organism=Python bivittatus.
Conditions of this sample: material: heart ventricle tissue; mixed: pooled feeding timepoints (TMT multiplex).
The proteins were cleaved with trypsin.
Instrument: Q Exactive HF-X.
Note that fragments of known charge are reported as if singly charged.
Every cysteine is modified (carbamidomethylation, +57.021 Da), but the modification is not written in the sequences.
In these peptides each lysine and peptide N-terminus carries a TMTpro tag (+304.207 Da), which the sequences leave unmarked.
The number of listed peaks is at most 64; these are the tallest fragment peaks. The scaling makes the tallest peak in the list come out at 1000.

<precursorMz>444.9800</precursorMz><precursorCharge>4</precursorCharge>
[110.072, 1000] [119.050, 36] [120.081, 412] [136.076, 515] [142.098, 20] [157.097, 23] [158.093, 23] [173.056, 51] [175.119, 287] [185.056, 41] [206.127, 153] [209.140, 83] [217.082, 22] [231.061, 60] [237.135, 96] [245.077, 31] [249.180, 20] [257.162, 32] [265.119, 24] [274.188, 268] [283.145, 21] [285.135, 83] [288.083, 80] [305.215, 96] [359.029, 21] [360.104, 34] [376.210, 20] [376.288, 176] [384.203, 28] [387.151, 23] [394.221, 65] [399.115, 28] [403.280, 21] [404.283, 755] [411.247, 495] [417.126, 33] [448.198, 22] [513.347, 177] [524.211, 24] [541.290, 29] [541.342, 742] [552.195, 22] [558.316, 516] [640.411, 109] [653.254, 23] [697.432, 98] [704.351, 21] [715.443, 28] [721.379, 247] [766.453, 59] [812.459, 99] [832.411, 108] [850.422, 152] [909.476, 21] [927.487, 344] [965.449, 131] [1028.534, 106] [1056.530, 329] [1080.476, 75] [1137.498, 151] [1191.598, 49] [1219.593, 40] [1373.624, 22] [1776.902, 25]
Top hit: VHVGN(+0.98)DEYFHVR (99%)
PTMs: deamidation on N5
Theoretical neutral mass: 1775.8916 Da
Intensity explained: 95%
Backbone bonds with an ion: 11 of 11
Protein: Cystatin-B-like (LOC103061292, A0A9F2WHA7)
Residues: 118-129
Taxon: Python bivittatus
Fragment annotation: {"175.119": "y1 +R", "274.188": "y2 +V", "411.247": "y3 +H", "206.127": "y3²⁺", "558.316": "y4 +F", "721.379": "y5 +Y", "850.422": "y6 +E", "965.449": "y7 +D", "1080.476": "y8 +N(+0.98)", "1137.498": "y9 +G", "1373.624": "y11 +HV", "404.283": "b1 +V", "541.342": "b2 +H", "640.411": "b3 +V", "697.432": "b4 +G", "812.459": "b5 +N(+0.98)", "927.487": "b6 +D", "1056.530": "b7 +E", "1219.593": "b8 +Y", "158.093": "y1-NH3", "257.162": "y2-NH3", "394.221": "y3-NH3", "541.290": "y4-NH3", "704.351": "y5-NH3", "832.411": "y6-H2O", "909.476": "b6-H2O", "376.288": "a1", "513.347": "a2", "1028.534": "a7", "1191.598": "a8", "1776.902": "precursor", "157.097": "int VG", "173.056": "int GN(+0.98)", "209.140": "int HV-CO", "217.082": "int DE-CO", "231.061": "int N(+0.98)D", "237.135": "int HV", "245.077": "int DE", "285.135": "int FH", "288.083": "int GN(+0.98)D", "360.104": "int N(+0.98)DE", "384.203": "int FHV", "387.151": "int VGN(+0.98)D", "417.126": "int GN(+0.98)DE", "448.198": "int YFH", "110.072": "imm(H)", "120.081": "imm(F)", "136.076": "imm(Y)", "305.215": "whole tag"}